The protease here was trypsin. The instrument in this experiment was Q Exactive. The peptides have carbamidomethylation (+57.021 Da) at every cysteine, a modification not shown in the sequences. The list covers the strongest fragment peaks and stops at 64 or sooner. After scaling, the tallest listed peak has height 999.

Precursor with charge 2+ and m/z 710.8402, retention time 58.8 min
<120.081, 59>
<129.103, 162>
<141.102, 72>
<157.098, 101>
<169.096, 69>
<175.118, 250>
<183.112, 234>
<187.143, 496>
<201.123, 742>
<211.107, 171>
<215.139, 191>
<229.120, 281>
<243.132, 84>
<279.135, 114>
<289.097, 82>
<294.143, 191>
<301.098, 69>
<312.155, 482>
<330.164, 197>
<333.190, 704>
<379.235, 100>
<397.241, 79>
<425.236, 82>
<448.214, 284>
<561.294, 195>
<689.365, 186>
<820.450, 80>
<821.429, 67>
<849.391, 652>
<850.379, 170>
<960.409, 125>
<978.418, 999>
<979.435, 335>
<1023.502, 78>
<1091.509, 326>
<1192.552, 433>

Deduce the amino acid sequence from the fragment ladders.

Charge 2+ and m/z 710.8402 put the neutral mass of the precursor at 1419.666 Da.

y ions in order from the C-terminus, measured from water plus a proton (19.018):
y1 175.118: +156.100 = R
y3 333.190: +158.072 = tentatively A + S, or G + T, order unknown
y4 448.214: +115.024 = D
y5 561.294: +113.080 = L/I
y6 689.365: +128.071 = Q
y7 849.391: +160.026 = C(+57.02)
y8 978.418: +129.027 = E
y9 1091.509: +113.091 = L/I
y10 1192.552: +101.043 = T
Going from the last y ion to the whole peptide (MH+): 228.12 = tentatively D + L/I, or E + V, order unknown

The b series goes from the N-terminus, and its starting value is a proton (1.007):
b2 229.120: +228.113 = tentatively D + L/I, or E + V, or M + P, order unknown
b3 330.164: +101.044 = T

Together the steps give {228.113}TLECQLD{158.072}R, with each open stretch written as its mass. Leu and Ile weigh the same, so both are written L.

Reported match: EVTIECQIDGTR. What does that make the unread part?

- EV: calculated 228.111, observed 228.113
- GT: calculated 158.069, observed 158.072
Calculated mass 1419.666 Da; observed 1419.666 Da.

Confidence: 99%
Peak labels: 175.118 y1, 187.143 int TI-CO, 201.123 a2, 211.107 b2-H2O, 215.139 int TI, 229.120 b2, 243.132 int IE, 289.097 int CQ, 312.155 b3-H2O, 330.164 b3, 333.190 y3, 425.236 b4-H2O, 448.214 y4, 561.294 y5, 689.365 y6, 849.391 y7, 960.409 y8-H2O, 978.418 y8, 1091.509 y9, 1192.552 y10